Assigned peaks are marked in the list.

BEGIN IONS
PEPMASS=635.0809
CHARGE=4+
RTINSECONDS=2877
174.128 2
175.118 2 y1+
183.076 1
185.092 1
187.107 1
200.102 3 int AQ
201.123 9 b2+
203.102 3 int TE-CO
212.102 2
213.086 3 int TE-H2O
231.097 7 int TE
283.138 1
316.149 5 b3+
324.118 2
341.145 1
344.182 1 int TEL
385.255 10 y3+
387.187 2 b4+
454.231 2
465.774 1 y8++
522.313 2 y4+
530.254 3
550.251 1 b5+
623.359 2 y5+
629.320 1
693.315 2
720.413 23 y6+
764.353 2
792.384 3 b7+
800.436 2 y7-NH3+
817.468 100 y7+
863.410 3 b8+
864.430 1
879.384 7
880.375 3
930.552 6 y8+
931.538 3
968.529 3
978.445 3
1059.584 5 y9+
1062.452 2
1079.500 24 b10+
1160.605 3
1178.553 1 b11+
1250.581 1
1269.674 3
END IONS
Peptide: SLDAYKNATDVAQTELPPTHPIR
Confidence in the match: 99%
Alternatives: n/a
Modified residues: none; Mass error: +0.9 ppm; Explained intensity: 81%; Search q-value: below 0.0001; Protein match: 14-3-3 domain-containing protein (SMACR_00625, A0A8S8ZRF9); Protein positions: 147-169; Organism: Sordaria macrospora; Measured neutral mass: 2536.294 Da; Stretches of unproven order: S1-L2, K6-N7, T9-D10, A12-T14, P21-I22

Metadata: Organism of origin: Sordaria macrospora. Experimental condition: strain: R19027 (wild type); genotype: wild type; genome: PRJNA391581; material: mycelium; time: 7 days; medium: BMM liquid medium; method: trypsin digestion, pH 8. Protein cleavage by trypsin.